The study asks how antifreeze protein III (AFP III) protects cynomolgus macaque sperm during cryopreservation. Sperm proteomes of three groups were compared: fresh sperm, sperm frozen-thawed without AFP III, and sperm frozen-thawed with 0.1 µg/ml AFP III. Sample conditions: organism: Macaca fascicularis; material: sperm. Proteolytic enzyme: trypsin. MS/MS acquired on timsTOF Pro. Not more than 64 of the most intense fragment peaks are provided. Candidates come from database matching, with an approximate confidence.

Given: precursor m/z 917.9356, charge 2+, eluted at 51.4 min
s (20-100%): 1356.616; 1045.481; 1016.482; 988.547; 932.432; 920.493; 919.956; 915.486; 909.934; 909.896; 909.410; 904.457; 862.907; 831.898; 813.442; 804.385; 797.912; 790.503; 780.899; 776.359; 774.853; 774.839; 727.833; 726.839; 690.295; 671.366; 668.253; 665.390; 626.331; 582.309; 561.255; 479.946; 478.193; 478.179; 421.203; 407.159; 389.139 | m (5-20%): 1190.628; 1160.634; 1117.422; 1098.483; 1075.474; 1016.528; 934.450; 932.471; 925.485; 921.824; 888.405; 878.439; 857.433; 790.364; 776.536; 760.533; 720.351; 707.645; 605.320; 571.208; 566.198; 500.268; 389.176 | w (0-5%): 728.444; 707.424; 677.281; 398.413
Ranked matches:
1. TMSSAQALLELEEQER	tentative
Measured neutral mass: 1833.857 Da
Ion assignments:
389.139 b4-H2O
407.159 b4
478.193 b5
561.255 y4
677.281 b7
690.295 y5
790.364 b8
909.410 prec-NH3++
932.432 y7